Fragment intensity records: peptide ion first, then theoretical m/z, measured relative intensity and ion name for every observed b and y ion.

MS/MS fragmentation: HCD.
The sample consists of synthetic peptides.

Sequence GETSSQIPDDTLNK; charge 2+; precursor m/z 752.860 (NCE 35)
1. (1217.601,4%) = y11
2. (1130.569,7%) = y10
3. (1043.537,4%) = y9
4. (915.478,18%) = y8
5. (802.394,100%) = y7
6. (705.341,7%) = y6
7. (703.326,4%) = b7
8. (590.314,19%) = y5
9. (475.287,16%) = y4
10. (374.240,7%) = y3
11. (288.119,12%) = b3
12. (261.156,22%) = y2
13. (187.071,34%) = b2
14. (147.113,17%) = y1

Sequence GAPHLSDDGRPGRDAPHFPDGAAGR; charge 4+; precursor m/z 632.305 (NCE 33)
1. (942.448,9%) = b18^2
2. (868.914,9%) = b17^2
3. (800.385,40%) = b16^2
4. (800.051,34%) = y23^3
5. (793.348,15%) = b8
6. (790.384,10%) = y8
7. (767.700,45%) = y22^3
8. (760.871,10%) = y15^2
9. (722.014,100%) = y21^3
10. (716.340,20%) = b14^2
11. (684.319,31%) = y20^3
12. (643.316,47%) = y7
13. (616.966,15%) = y18^3
14. (579.612,14%) = b17^3
15. (578.624,76%) = y17^3
16. (546.263,22%) = y6
17. (431.236,39%) = y5
18. (363.178,12%) = b4
19. (322.162,22%) = y7^2
20. (226.119,13%) = b3
21. (175.119,19%) = y1
22. (129.066,10%) = b2

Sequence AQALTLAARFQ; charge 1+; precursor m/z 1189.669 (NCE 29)
1. (1043.600,92%) = b10
2. (990.573,7%) = y9
3. (919.536,7%) = y8
4. (896.531,100%) = b9
5. (740.430,17%) = b8
6. (705.404,11%) = y6
7. (669.393,31%) = b7
8. (598.356,30%) = b6
9. (592.320,18%) = y5
10. (521.283,11%) = y4
11. (485.272,22%) = b5
12. (450.246,16%) = y3
13. (384.224,13%) = b4
14. (294.145,10%) = y2
15. (271.140,24%) = b3
16. (147.076,5%) = y1

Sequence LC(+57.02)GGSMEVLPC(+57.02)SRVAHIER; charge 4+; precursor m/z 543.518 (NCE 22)
1. (947.432,1%) = b9
2. (834.348,13%) = b8
3. (783.414,5%) = y13^2
4. (735.280,11%) = b7
5. (718.893,13%) = y12^2
6. (686.661,14%) = y18^3
7. (669.359,17%) = y11^2
8. (633.317,23%) = y17^3
9. (614.310,4%) = y16^3
10. (612.817,100%) = y10^2
11. (606.237,2%) = b6
12. (595.303,2%) = y15^3
13. (566.292,3%) = y14^3
14. (564.291,1%) = y9^2
15. (554.305,1%) = y4
16. (522.612,2%) = y13^3
17. (479.598,2%) = y12^3
18. (475.197,2%) = b5
19. (446.575,8%) = y11^3
20. (408.880,17%) = y10^3
21. (331.143,1%) = b3
22. (274.122,9%) = b2
23. (175.119,1%) = y1

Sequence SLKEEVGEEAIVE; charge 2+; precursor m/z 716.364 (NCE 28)
1. (1284.668,4%) = b12
2. (1231.605,2%) = y11
3. (1185.600,54%) = b11
4. (1072.516,71%) = b10
5. (1001.479,14%) = b9
6. (974.468,1%) = y9
7. (872.436,17%) = b8
8. (845.425,1%) = y8
9. (746.357,1%) = y7
10. (743.393,3%) = b7
11. (689.335,1%) = y6
12. (686.372,18%) = b6
13. (642.838,2%) = b12^2
14. (593.304,9%) = b11^2
15. (587.304,10%) = b5
16. (560.293,2%) = y5
17. (536.761,51%) = b10^2
18. (501.243,42%) = b9^2
19. (458.261,4%) = b4
20. (436.722,5%) = b8^2
21. (431.250,2%) = y4
22. (360.213,5%) = y3
23. (329.218,2%) = b3
24. (247.129,100%) = y2
25. (201.123,6%) = b2
26. (148.060,31%) = y1

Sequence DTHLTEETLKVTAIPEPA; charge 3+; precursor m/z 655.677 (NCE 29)
1. (1267.653,1%) = b11
2. (1168.584,1%) = b10
3. (1040.490,4%) = b9
4. (927.405,3%) = b8
5. (889.962,3%) = b16^2
6. (826.358,3%) = b7
7. (825.441,2%) = b15^2
8. (776.914,9%) = b14^2
9. (720.372,8%) = b13^2
10. (697.315,2%) = b6
11. (684.854,2%) = b12^2
12. (634.330,3%) = b11^2
13. (584.796,1%) = b10^2
14. (568.273,3%) = b5
15. (526.287,1%) = y5
16. (467.225,6%) = b4
17. (413.203,7%) = y4
18. (354.141,6%) = b3
19. (316.150,1%) = y3
20. (217.082,1%) = b2
21. (187.108,100%) = y2

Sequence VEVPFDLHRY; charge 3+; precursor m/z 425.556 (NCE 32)
1. (947.473,20%) = y7
2. (850.421,34%) = y6
3. (703.352,38%) = y5
4. (588.325,24%) = y4
5. (572.308,1%) = b5
6. (523.775,5%) = y8^2
7. (475.241,26%) = y3
8. (474.240,100%) = y7^2
9. (425.714,14%) = y6^2
10. (352.180,3%) = y5^2
11. (338.182,10%) = y2
12. (328.187,2%) = b3
13. (294.666,7%) = y4^2
14. (238.124,6%) = y3^2
15. (229.118,61%) = b2
16. (182.081,1%) = y1

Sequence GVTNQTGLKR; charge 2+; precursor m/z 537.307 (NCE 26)
1. (917.516,29%) = y8
2. (899.495,3%) = b9
3. (816.469,18%) = y7
4. (771.400,1%) = b8
5. (702.426,16%) = y6
6. (601.294,1%) = b6
7. (574.367,26%) = y5
8. (508.796,5%) = y9^2
9. (500.246,3%) = b5
10. (473.319,14%) = y4
11. (459.262,100%) = y8^2
12. (450.251,5%) = b9^2
13. (416.298,1%) = y3
14. (408.738,16%) = y7^2
15. (372.188,1%) = b4
16. (303.214,4%) = y2
17. (258.145,8%) = b3
18. (175.119,11%) = y1
19. (157.097,12%) = b2

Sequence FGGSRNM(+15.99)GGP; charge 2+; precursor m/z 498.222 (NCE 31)
1. (880.373,50%) = b9
2. (848.368,64%) = y9
3. (823.352,22%) = b8
4. (791.346,36%) = y8
5. (766.330,13%) = b7
6. (734.325,11%) = y7
7. (647.293,5%) = y6
8. (619.295,11%) = b6
9. (505.252,5%) = b5
10. (491.192,1%) = y5
11. (440.690,8%) = b9^2
12. (424.688,10%) = y9^2
13. (412.179,4%) = b8^2
14. (396.177,6%) = y8^2
15. (383.669,3%) = b7^2
16. (377.149,2%) = y4
17. (367.666,2%) = y7^2
18. (349.151,1%) = b4
19. (262.119,6%) = b3
20. (230.114,9%) = y3
21. (205.097,31%) = b2
22. (173.092,44%) = y2
23. (116.071,100%) = y1

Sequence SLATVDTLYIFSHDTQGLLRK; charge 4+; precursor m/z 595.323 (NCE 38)
1. (1577.844,4%) = y13
2. (1414.780,8%) = y12
3. (1301.696,45%) = y11
4. (1154.628,33%) = y10
5. (1067.596,23%) = y9
6. (1003.539,7%) = y17^2
7. (954.005,34%) = y16^2
8. (930.537,44%) = y8
9. (896.491,19%) = y15^2
10. (845.967,21%) = y14^2
11. (815.510,40%) = y7
12. (789.425,56%) = y13^2
13. (714.462,10%) = y6
14. (707.894,46%) = y12^2
15. (651.352,69%) = y11^2
16. (587.304,13%) = b6
17. (586.404,19%) = y5
18. (577.817,46%) = y10^2
19. (534.301,34%) = y9^2
20. (472.277,3%) = b5
21. (472.265,3%) = y12^3
22. (416.298,8%) = y3
23. (373.208,6%) = b4
24. (303.214,10%) = y2
25. (272.160,19%) = b3
26. (201.123,100%) = b2
27. (147.113,7%) = y1

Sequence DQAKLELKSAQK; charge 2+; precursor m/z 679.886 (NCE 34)
1. (1115.678,19%) = y10
2. (1044.641,24%) = y9
3. (926.531,8%) = b8
4. (916.546,71%) = y8
5. (803.462,45%) = y7
6. (798.436,15%) = b7
7. (685.352,14%) = b6
8. (674.420,24%) = y6
9. (622.372,20%) = y11^2
10. (606.833,6%) = b11^2
11. (561.336,17%) = y5
12. (558.343,29%) = y10^2
13. (556.309,20%) = b5
14. (522.824,20%) = y9^2
15. (443.225,7%) = b4
16. (433.241,37%) = y4
17. (346.208,14%) = y3
18. (315.130,35%) = b3
19. (275.171,11%) = y2
20. (244.093,100%) = b2
21. (147.113,26%) = y1

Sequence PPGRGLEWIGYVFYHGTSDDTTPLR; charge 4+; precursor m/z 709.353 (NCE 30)
1. (1362.628,7%) = y12
2. (1199.565,19%) = y11
3. (1064.510,15%) = y18^2
4. (1062.506,67%) = y10
5. (1005.485,16%) = y9
6. (971.471,13%) = y17^2
7. (914.929,98%) = y16^2
8. (913.117,100%) = y24^3
9. (904.437,21%) = y8
10. (893.463,37%) = b8
11. (887.431,12%) = b24^3
12. (886.418,17%) = y15^2
13. (880.766,6%) = y23^3
14. (818.420,20%) = b14^2
15. (817.405,12%) = y7
16. (755.352,37%) = y13^2
17. (750.020,10%) = b20^3
18. (736.888,22%) = b13^2
19. (711.678,4%) = b19^3
20. (707.383,26%) = b7
21. (702.378,17%) = y6
22. (681.818,25%) = y12^2
23. (673.336,5%) = b18^3
24. (663.354,32%) = b12^2
25. (644.325,13%) = b17^3
26. (613.819,17%) = b11^2
27. (610.642,14%) = b16^3
28. (600.286,51%) = y11^2
29. (591.635,15%) = b15^3
30. (591.281,10%) = y15^3
31. (587.351,35%) = y5
32. (532.288,19%) = b10^2
33. (503.777,52%) = b9^2
34. (486.303,12%) = y4
35. (447.235,67%) = b8^2
36. (385.256,22%) = y3
37. (354.195,28%) = b7^2
38. (294.179,4%) = y5^2
39. (233.132,3%) = b5^2
40. (193.132,3%) = y3^2
41. (175.119,19%) = y1